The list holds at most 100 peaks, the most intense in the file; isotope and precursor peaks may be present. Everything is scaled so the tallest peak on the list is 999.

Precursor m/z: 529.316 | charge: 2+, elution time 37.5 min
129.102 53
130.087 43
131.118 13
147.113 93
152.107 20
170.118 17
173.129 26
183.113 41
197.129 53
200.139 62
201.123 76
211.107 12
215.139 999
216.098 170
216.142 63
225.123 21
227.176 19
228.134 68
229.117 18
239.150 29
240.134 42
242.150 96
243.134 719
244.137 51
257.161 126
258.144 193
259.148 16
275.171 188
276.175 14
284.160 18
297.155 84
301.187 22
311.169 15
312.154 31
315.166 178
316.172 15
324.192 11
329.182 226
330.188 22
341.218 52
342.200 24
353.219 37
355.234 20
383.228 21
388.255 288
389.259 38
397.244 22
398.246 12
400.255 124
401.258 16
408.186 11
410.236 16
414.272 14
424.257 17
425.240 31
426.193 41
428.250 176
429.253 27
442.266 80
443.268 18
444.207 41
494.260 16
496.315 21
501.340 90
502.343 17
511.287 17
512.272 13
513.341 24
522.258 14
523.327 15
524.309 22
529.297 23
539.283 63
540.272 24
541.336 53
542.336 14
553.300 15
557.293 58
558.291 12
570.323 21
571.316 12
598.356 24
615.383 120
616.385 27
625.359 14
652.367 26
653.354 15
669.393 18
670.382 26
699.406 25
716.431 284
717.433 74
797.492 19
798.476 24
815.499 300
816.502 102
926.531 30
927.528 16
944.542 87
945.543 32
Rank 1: LEVTNILQK (secure)
Modifications: none; Chemical formula: C47H84N12O15; Bond coverage: 8 of 8; Order not fixed by the main ion series: none
Fragment annotation: a2 = 215.14 | b2 = 243.13 | y7 = 815.50 | y3 = 388.26 | y6 = 716.43 | int(TNI) = 329.18 | y2-NH3 = 258.14 | y2 = 275.17 | int(VTN) = 315.17 | int(VTNI) = 428.25 | int(TN) = 216.10 | y2-H2O = 257.16 | y5 = 615.38 | y7 isotope = 816.50 | int(LQ) = 242.15 | y1 = 147.11 | y4 = 501.34 | y8 = 944.54 | int(VTN-H2O) = 297.16 | int(TNIL) = 442.27 | int(VT) = 201.12 | y6 isotope = 717.43 | int(NI) = 228.13 | b5-H2O = 539.28 | a2 isotope = 216.14 | int(NI-CO) = 200.14 | b5 = 557.29 | y1-H2O = 129.10 | int(NIL) = 341.22 | b2 isotope = 244.14 | y1-NH3 = 130.09 | int(VT-H2O) = 183.11 | int(EVTN) = 444.21 | y3 isotope = 389.26 | y8 isotope = 945.54 | b4-H2O = 425.24 | y8-H2O = 926.53 | y5 isotope = 616.39 | int(VTNI) isotope = 429.25 | int(VT-CO) = 173.13 | b6 = 670.38 | b6-H2O = 652.37 | y6-NH3 = 699.41 | b3 = 342.20 | b5-NH3 = 540.27 | y7-NH3 = 798.48 | y5-NH3 = 598.36 | a5 = 529.30 | int(TNI) isotope = 330.19 | b2-H2O = 225.12 | int(ILQ) = 355.23 | int(IL) = 227.18 | y7-H2O = 797.49 | int(TNIL) isotope = 443.27 | int(EV) = 229.12 | y4 isotope = 502.34 | y8-H2O isotope = 927.53 | y2-NH3 isotope = 259.15 | int(TNI-H2O) = 311.17 | b6-NH3 = 653.35 | int(VTN) isotope = 316.17 | y2 isotope = 276.18 | int(EV-H2O) = 211.11 | b5 isotope = 558.29 | b3-H2O = 324.19

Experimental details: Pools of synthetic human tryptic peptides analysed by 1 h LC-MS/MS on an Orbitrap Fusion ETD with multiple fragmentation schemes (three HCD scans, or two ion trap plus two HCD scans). Recorded for this sample: run type: standard. Fragmentation = HCD. Origin: chemical peptide synthesis.